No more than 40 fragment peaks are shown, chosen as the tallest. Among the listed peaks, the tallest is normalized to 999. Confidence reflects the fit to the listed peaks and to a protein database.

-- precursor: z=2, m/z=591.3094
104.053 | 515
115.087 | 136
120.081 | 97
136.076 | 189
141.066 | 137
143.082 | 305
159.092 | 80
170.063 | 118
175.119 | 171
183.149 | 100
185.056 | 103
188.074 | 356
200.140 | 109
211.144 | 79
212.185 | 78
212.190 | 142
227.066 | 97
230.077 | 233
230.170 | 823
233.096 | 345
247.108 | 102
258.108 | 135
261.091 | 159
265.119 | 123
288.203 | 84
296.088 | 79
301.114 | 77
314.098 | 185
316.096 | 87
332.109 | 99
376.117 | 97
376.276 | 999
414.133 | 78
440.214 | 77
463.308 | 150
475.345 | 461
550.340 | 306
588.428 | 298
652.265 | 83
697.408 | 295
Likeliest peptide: MEDSMLVK(+229.16)
Probability: 0.98
PTMs: a TMT 6/10/11-plex tag on K8
Molecular formula: C47[13C]4H89N10[15N]O16S2
Theoretical neutral mass: 1180.6035 Da
Precursor mass error: +0.7 ppm
Share of listed intensity explained: 49%
Identified fragments: y1 at 376.28 | tag ion at 230.17 | imm(M) at 104.05 | y2 at 475.35 | a2 at 233.10 | y3 at 588.43 | EDS-H2O internal at 314.10 | b2 at 261.09 | EDS internal at 332.11 | b3 at 376.12

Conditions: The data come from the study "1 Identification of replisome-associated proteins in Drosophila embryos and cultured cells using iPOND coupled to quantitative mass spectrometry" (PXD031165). The material is from Drosophila melanogaster. The proteins had been digested by trypsin. Spectra were acquired by HCD fragmentation.